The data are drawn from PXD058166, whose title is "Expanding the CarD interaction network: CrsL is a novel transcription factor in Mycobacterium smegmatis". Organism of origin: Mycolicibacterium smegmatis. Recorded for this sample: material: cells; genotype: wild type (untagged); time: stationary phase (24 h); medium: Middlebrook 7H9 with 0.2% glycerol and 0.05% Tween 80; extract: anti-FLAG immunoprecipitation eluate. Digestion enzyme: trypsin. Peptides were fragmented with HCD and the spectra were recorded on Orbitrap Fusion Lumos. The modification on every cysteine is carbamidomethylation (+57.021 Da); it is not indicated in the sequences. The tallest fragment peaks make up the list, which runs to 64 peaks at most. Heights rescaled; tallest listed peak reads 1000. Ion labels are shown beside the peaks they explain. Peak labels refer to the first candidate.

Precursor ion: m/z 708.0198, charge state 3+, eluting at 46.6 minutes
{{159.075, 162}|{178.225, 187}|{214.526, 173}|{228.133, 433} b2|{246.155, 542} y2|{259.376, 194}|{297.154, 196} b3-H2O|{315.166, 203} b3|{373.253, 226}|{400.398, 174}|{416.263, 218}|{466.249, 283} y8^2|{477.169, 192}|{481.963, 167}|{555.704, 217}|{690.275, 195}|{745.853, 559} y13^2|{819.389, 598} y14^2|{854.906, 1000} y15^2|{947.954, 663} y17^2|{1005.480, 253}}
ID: INSVAFSIEDDSDLVRDAR [0.90]
PTMs: none; Calculated mass: 2121.0338 Da; Precursor mass error: +1.8 ppm; Matched intensity: 66%; Cleavages seen: 7 of 18; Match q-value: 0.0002; Order not fixed by the main ion series: I1-N2, S7-D11, S12-D17, A18-R19